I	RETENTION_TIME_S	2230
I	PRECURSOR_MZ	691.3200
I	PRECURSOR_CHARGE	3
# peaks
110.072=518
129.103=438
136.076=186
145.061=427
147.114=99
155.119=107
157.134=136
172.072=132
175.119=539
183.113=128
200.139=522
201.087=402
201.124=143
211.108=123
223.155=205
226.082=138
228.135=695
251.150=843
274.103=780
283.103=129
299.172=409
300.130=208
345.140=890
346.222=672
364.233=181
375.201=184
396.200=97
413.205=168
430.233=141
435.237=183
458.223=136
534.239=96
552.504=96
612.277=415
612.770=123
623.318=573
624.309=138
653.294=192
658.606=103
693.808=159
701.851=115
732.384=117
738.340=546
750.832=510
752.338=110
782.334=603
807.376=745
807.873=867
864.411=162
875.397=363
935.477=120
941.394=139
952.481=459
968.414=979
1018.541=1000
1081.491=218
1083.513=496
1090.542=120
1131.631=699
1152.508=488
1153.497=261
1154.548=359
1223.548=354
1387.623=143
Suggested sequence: SGEAIINYANYHDTSPYR selected as M+1 (likely) or SGEAIIN(+0.98)YANYHDTSPYR (long shot)
A deamidated peptide is hard to tell from a heavier isotope of the unmodified one.
Protein's organism: Homo sapiens
Ion assignments, assuming the first:
175.119  y1 +R
435.237  y3 +PY
623.318  y5 +TS
738.340  y6 +D
875.397  y7 +H
1152.508  y9 +NY
1223.548  y10 +A
612.277  y10²⁺
693.808  y11²⁺ +Y
750.832  y12²⁺ +N
807.376  y13²⁺ +I
145.061  b2 +SG
274.103  b3 +E
345.140  b4 +A
458.223  b5 +I
430.233  a5
110.072  Imm-H
136.076  Imm-Y
807.873  y13²⁺+i

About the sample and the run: The sample was obtained from Homo sapiens. The digest was prepared with trypsin. Fragment ions were generated by HCD.